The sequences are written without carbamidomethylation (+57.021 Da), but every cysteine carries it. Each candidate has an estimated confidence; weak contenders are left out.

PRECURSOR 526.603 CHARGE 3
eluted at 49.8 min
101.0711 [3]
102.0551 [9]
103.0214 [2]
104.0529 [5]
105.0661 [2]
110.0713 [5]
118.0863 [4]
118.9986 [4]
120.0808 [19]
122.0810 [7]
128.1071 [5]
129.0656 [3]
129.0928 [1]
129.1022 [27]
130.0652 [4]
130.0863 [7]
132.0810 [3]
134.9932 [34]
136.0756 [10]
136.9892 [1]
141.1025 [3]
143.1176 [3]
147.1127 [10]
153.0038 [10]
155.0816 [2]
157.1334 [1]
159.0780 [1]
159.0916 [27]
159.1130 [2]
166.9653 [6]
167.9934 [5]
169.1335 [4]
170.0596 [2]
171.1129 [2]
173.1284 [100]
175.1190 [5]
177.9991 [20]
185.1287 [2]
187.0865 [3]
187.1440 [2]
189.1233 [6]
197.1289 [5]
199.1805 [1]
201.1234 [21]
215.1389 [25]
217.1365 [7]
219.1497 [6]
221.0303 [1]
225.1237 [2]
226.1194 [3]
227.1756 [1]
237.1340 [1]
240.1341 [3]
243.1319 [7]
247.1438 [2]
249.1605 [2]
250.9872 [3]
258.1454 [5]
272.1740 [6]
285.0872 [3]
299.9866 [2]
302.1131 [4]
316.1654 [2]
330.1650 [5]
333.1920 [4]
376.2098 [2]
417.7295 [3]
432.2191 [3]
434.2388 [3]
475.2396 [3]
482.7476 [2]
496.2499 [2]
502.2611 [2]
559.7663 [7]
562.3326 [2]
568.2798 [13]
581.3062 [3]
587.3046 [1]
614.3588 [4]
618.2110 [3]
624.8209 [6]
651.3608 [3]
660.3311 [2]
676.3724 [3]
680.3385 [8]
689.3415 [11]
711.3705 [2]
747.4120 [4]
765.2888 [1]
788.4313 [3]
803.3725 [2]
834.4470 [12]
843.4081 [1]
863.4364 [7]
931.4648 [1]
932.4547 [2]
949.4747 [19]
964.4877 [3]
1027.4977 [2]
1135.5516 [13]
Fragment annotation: 173.1284 a_2+; 159.0916 immonium W; 129.1022 y_1-H2O+; 215.1389 internal IE-CO; 201.1234 b_2+; 949.4747 y_8+; 568.2798 y_9++; 1135.5516 y_9+; 834.4470 y_7+; 689.3415 y_11++; 147.1127 y_1+; 102.0551 immonium E; 680.3385 y_11-H2O++; 130.0863 y_1-NH3+; 243.1319 internal IE; 559.7663 y_9-NH3++; 624.8209 y_10++; 330.1650 b_3+; 747.4120 y_6+; 333.1920 y_2+; 302.1131 internal WD; 417.7295 y_7++; 475.2396 y_8++; 434.2388 y_3+; 676.3724 y_5+; 316.1654 y_2-NH3+; 225.1237 internal IE-H2O; 562.3326 y_4+; 159.0780 internal SA; 931.4648 y_8-H2O+
Match: SIEIWDSANKTWK
Probability: 0.99
Mods: none
Theoretical neutral mass: 1576.7886 Da
Matched intensity: 55%
Order taken from the database: S1-I2

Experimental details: Origin (species): Homo sapiens. Sample conditions: run type: fraction series; material: ureter tissue; clinical group: healthy; extract: whole tissue protein extract, OFFGel isoelectric focusing prefractionation, tryptic digest; method: Q Exactive, 120 min reversed-phase gradient, DDA; fraction: OFFGel fraction 2. The fragmentation method was HCD.